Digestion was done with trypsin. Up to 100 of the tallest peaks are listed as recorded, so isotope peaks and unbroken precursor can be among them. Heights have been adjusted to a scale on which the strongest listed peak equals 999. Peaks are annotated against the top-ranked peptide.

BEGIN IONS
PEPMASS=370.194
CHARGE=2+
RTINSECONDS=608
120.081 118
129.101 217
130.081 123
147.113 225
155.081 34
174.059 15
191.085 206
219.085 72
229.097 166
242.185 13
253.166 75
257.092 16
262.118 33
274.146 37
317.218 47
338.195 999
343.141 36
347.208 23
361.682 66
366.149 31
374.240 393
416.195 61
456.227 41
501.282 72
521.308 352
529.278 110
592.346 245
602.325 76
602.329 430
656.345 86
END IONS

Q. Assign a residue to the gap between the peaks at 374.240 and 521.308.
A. Peak-to-peak difference 147.068; matches phenylalanine (F), residue mass 147.068.

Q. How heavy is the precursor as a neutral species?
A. That works out to 738.373 Da: (m/z − 1.00728) × 2.

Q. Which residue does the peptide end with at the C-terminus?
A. K (lysine).

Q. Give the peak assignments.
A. {"147.113": "y1", "317.218": "y3", "374.240": "y4", "521.308": "y5", "592.346": "y6", "366.149": "b3", "129.101": "y1-H2O", "242.185": "y2-H2O", "155.081": "b2-CH4SO", "416.195": "b5-CH4SO", "529.278": "b6-CH4SO", "191.085": "a2", "338.195": "precursor-CH4SO 2+", "361.682": "precursor-NH3 2+", "262.118": "int(FGG)", "120.081": "immonium F"}

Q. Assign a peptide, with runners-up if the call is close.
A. M[Oxidation]AFGGLK (0.99)

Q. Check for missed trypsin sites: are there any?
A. No, none.

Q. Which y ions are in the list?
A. y1, y3, y4, y5 and y6.

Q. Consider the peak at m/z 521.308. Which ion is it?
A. The peak at m/z 521.308 comes from y5, that is, the last 5 residues (FGGLK), charge 1+.

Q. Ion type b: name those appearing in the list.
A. b3.